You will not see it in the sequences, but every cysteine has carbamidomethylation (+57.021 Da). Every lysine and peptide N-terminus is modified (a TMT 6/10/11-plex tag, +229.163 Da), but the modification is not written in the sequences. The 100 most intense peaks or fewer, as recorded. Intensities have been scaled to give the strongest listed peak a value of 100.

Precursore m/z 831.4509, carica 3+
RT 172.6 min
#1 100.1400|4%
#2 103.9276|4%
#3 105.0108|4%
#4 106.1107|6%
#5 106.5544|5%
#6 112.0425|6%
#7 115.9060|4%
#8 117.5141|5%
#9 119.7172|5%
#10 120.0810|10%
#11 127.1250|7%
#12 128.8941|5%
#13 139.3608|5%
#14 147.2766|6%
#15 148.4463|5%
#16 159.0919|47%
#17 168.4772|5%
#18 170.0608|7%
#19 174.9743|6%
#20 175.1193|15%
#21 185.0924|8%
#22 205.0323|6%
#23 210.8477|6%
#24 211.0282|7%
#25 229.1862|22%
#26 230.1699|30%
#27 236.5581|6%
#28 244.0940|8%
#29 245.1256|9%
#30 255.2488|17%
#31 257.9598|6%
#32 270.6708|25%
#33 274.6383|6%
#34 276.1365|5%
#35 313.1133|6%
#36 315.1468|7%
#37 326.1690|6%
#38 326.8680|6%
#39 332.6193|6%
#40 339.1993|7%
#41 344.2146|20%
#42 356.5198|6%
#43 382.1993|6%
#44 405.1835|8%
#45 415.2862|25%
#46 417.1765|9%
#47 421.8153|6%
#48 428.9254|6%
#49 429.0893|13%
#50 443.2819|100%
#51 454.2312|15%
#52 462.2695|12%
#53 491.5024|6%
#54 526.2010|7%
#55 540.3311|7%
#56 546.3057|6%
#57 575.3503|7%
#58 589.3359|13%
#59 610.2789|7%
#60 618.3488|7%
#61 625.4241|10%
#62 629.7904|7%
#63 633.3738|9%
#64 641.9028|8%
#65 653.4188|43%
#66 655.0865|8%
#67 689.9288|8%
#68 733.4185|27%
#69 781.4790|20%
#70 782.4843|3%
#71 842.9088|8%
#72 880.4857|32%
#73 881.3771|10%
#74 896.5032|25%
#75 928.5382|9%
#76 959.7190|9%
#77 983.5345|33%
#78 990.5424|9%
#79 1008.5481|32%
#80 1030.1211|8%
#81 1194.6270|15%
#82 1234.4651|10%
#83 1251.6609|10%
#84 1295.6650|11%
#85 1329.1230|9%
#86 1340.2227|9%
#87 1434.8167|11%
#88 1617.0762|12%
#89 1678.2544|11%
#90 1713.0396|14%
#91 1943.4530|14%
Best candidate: NVPLQDSITTWQFTGISLSR - confident, 99%
Monoisotopic mass: 2491.3274 Da
Precursor mass error: +1.4 ppm
Taxon: Cyprinodon variegatus
Measured neutral mass: 2491.331 Da
Annotated peaks:
b2	443.2819
imm. W	159.0919
b4	653.4188
b7	983.5345
y8	880.4857
y9	1008.5481
intact tag	230.1699
y7	733.4185
b6	896.5032
a2	415.2862
b5	781.4790
b1	344.2146
y1	175.1193
int. PLQD	454.2312
y10	1194.6270
y4	462.2695
y11	1295.6650
imm. F	120.0810
a4	625.4241
y2-NH3	245.1256
y9-H2O	990.5424
int. QD	244.0940
y5	575.3503
b3	540.3311
int. WQ	315.1468
reporter	127.1250
int. QF	276.1365
b5 iso1	782.4843

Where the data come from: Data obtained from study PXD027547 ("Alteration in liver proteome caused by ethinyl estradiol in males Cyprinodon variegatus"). The specimen is from Cyprinodon variegatus. Experimental condition: run type: fraction series; material: liver; sex: male; TMT mix: 5 ethinyl estradiol 100 ng/L pools and 5 solvent control (DMSO) pools; time: 7 days exposure. Digestion: trypsin. The mass spectrometer was LTQ Orbitrap Elite.